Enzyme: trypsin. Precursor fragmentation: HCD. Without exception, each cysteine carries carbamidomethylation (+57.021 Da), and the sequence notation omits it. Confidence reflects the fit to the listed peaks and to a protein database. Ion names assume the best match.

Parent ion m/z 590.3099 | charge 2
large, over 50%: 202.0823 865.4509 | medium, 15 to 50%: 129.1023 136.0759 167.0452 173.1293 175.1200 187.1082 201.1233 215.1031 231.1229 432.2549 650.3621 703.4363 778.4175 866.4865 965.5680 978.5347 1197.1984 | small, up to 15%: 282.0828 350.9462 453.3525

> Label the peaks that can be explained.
[(175.12, "y(1)"), (432.25, "y(4)"), (650.36, "y(6)"), (778.42, "y(8)"), (865.45, "y(9)"), (978.53, "y(10)"), (202.08, "b(2)"), (173.13, "internal LS-CO"), (201.12, "internal LS")]

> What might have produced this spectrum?
SNLSGAFASLGR (very strong, 99%)

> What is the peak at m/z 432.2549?
m/z 432.2549 is y(4): the last 4 residues (SLGR), charge 1+.

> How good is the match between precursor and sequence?
The mass error is +0.7 ppm, as the calculated m/z is 590.3095.